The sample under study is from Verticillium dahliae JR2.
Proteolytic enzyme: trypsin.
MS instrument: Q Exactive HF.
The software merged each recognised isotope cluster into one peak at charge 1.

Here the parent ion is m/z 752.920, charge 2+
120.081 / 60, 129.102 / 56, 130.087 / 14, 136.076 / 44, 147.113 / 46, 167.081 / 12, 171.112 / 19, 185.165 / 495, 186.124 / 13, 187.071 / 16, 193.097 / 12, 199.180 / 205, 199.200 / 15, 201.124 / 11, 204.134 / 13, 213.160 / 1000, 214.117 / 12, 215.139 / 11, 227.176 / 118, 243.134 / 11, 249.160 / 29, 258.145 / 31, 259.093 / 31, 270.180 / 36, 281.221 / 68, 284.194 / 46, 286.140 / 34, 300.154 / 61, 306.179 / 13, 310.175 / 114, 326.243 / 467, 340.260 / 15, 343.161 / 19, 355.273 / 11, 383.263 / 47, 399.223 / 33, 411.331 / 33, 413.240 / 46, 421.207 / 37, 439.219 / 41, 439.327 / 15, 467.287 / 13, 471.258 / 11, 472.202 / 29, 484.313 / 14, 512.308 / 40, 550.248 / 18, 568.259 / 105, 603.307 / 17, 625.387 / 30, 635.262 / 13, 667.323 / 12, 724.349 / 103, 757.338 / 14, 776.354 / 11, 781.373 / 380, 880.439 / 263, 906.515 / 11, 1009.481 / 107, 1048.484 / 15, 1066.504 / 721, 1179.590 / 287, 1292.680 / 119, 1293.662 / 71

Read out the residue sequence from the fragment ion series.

Taking the precursor at m/z 752.920 with its charge of 2+, we get a neutral mass of 1503.825 Da.

In the y series, reading runs from the C-terminus and begins at water plus a proton (19.018):
y1 147.113: +128.095 = K
y2 310.175: +163.062 = Y
y3 439.219: +129.044 = E
y4 568.259: +129.040 = E
y5 667.323: +99.064 = V
y6 724.349: +57.026 = G
y7 781.373: +57.024 = G
y8 880.439: +99.066 = V
y9 1009.481: +129.042 = E
y10 1066.504: +57.023 = G
y11 1179.590: +113.086 = L/I
y12 1292.680: +113.090 = L/I
Last y -> MH+ (whole peptide): 212.15 = possibly L/I + V (order not shown)

The b ions, taken from the N-terminus, build up from a proton (1.007):
b2 213.160: +212.153 = possibly L/I + V (order not shown)
b3 326.243: +113.083 = L/I
b4 439.327: +113.084 = L/I
b 625.387: +186.060 = possibly W, or A + D, or E + G (order not shown)

Result: (212.153 Da)LLGEVGGVEEYK, incomplete where a mass is shown. Mass does not tell L from I, so L stands for either.

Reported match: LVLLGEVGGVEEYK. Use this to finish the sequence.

The gap of 212.153 is LV, calculated 212.152.
Calculated mass 1503.818 Da; observed 1503.825 Da.

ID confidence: strong
Fragment matches: y1 147.11, y2 310.18, y3 439.22, y4 568.26, y5 667.32, y6 724.35, y7 781.37, y8 880.44, y9 1009.48, y10 1066.50, y11 1179.59, y12 1292.68, b2 213.16, b3 326.24, b4 439.33, b6 625.39, y1-H2O 129.10, y1-NH3 130.09, y3-H2O 421.21, y4-H2O 550.25, y10-H2O 1048.48, a2 185.17, a4 411.33, int. LG 171.11, int. GE 187.07, int. LL-CO 199.18, int. VGG 214.12, int. LL 227.18, int. EE 259.09, int. LLG 284.19, int. GEV 286.14, int. LGE 300.15, int. GEVG 343.16, int. VLLG 383.26, int. LGEV 399.22, int. LLGE 413.24, Imm-Y 136.08